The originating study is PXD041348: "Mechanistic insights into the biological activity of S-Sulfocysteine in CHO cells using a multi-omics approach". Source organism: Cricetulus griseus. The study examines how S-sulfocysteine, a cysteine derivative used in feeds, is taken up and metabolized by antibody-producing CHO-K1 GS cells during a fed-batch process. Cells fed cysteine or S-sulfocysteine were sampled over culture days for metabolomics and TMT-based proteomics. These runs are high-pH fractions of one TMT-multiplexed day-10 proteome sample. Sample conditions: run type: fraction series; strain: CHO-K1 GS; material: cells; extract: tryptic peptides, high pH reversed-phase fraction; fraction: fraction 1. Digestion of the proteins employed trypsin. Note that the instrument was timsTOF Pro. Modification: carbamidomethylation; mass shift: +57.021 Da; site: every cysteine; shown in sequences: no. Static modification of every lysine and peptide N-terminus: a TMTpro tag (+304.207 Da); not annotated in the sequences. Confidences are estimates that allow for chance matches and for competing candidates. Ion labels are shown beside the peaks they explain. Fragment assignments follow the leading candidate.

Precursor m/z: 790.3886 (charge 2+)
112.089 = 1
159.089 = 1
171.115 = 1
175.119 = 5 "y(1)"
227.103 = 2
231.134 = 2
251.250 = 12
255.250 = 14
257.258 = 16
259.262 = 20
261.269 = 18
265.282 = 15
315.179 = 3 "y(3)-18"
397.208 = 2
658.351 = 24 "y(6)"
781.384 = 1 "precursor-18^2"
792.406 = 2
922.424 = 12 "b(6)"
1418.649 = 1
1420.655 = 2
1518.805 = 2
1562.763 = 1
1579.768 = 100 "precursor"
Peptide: DCGLGDPEVASR
Chance of being right: 60%
Alternatives: anything else (confidence 40%)